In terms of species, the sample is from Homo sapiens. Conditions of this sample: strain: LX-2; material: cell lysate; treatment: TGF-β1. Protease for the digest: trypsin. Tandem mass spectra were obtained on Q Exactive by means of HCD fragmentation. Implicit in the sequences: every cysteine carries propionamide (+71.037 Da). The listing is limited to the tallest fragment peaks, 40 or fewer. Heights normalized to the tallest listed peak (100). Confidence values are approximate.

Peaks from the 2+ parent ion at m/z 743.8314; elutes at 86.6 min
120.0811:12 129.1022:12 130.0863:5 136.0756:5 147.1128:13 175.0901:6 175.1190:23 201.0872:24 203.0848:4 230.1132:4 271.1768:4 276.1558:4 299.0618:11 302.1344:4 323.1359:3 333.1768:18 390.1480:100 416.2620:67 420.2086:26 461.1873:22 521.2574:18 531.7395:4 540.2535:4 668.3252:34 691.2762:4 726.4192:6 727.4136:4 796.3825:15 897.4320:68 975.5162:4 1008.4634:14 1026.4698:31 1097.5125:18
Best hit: [Gln->pyro-Glu]-QFMAETQFTSGEK
Estimated probability: 0.99
PTMs: cyclisation to pyroglutamate on the N-terminus
Elemental formula: C65H95N15O23S
Calculated monoisotopic mass: 1485.6446 Da
Precursor error: +2.5 ppm
Protein match: Caprin-1 (CAPRIN1, Q14444)
Protein positions: 298-310
Protein's organism: Homo sapiens
Order taken from the database: Q1-M3
Ion assignments:
- 120.08: Imm-F
- 129.10: y1-H2O+
- 130.09: y1-NH3+
- 147.11: y1+
- 175.09: int. MA-CO
- 201.09: int. AE
- 203.08: int. MA
- 230.11: int. TQ
- 276.16: y2+
- 302.13: int. AET
- 333.18: y3+
- 390.15: b3+
- 420.21: y4+
- 461.19: b4+
- 521.26: y5+
- 540.25: y10-H2O++
- 668.33: y6+
- 691.28: b6+
- 796.38: y7+
- 897.43: y8+
- 1008.46: y9-H2O+
- 1026.47: y9+
- 1097.51: y10+